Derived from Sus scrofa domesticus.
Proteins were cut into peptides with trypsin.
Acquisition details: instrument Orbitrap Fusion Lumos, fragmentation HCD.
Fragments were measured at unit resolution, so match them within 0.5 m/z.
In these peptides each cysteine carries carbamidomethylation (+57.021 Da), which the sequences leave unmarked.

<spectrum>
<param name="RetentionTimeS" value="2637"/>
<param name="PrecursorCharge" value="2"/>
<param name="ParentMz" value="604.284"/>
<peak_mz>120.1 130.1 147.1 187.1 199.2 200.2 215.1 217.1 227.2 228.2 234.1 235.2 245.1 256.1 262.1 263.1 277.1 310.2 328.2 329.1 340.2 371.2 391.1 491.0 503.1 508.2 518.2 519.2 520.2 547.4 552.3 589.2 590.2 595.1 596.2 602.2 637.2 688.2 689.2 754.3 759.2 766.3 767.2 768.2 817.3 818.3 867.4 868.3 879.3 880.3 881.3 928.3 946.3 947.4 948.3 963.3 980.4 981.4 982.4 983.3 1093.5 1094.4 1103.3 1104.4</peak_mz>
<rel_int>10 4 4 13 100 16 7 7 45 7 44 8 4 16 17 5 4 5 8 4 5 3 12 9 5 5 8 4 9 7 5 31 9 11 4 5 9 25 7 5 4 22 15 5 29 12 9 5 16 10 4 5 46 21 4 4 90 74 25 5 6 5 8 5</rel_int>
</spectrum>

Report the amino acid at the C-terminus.
Arginine, written R.

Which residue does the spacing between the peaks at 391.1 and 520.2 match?
The two peaks differ by 129.1; this matches glutamate (E), residue mass 129.0.

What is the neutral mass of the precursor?
1206.553 Da, which is the difference m/z − 1.00728 multiplied by 2.

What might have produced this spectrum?
NFEEVAFDAR(+10), probability 0.99

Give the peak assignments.
F immonium at 120.1, a2 at 234.1, b2-NH3 at 245.1, y2 at 256.1, b2 at 262.1, y3 at 371.2, b3 at 391.1, b4-NH3 at 503.1, y4 at 518.2, b4 at 520.2, y9²⁺ at 547.4, y5 at 589.2, y5 M+1 at 590.2, p-H2O²⁺ at 595.1, b5-NH3 at 602.2, y6 at 688.2, y6 M+1 at 689.2, y7 at 817.3, y7 M+1 at 818.3, y8-H2O at 928.3, y8 at 946.3, y8 M+1 at 947.4, y9 at 1093.5, y9 M+1 at 1094.4

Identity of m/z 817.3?
Ion: y7. m/z: 817.3. Corresponds to the last 7 residues (EVAFDAR), charge 1+.

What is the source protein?
Protein disulfide-isomerase (P4HB, A0A8D1DZH8), residues 376 to 385; the same sequence is also encoded elsewhere (other genes: 1).